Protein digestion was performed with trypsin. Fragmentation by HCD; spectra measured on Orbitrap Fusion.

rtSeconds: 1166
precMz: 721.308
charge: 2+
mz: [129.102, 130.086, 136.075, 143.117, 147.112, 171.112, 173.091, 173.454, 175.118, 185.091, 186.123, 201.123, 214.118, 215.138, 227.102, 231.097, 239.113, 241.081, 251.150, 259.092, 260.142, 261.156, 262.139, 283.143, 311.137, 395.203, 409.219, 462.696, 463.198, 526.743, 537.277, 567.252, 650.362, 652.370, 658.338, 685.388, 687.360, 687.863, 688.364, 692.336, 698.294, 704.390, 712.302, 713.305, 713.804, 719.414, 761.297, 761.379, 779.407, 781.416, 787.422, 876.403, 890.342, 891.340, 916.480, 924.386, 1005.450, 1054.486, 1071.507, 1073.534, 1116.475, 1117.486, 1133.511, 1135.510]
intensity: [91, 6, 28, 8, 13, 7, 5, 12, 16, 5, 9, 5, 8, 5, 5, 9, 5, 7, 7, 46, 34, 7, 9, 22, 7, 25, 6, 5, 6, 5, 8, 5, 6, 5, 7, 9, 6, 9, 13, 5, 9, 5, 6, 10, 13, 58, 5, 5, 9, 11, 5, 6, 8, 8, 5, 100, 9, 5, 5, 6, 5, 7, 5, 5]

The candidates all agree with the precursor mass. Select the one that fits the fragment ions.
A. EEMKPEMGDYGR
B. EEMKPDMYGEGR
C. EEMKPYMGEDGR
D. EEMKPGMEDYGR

Selected: A, EEMKPEMGDYGR. Matched b and y ions by option: 8 for A, 6 for B, 5 for C and 6 for D.

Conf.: high, 99%
Labelled peaks: y1 (175.118), y3 (395.203), y5 (567.252), y6 (698.294), y8 (924.386), y8(2+) (462.696), y9(2+) (526.743), b2 (259.092), b2-H2O (241.081), a2 (231.097), p-H2O(2+) (712.302), Imm-Y (136.075)